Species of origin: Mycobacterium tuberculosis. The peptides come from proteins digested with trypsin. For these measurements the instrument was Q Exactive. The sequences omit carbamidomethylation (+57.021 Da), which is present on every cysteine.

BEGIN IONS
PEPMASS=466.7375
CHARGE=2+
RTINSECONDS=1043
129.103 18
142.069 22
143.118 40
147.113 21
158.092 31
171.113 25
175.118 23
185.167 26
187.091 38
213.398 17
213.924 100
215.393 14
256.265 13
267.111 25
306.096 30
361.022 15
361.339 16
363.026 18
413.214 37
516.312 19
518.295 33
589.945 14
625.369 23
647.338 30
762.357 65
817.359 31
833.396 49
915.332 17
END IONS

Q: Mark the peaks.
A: 143.118 (a(2)), 158.092 (y(1)-17), 171.113 (b(2)), 175.118 (y(1)), 518.295 (y(4)), 647.338 (y(5)), 762.357 (y(6)), 833.396 (y(7))

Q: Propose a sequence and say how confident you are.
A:
  VADELTER [99%]

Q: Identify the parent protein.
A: RNA helicase (cshA, A0A045H8B3), residues 286 to 293; it is shared, with other genes numbering 1.

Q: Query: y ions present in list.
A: y1, y4, y5, y6 and y7.

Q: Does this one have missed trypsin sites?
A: No missed sites.

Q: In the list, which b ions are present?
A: b2.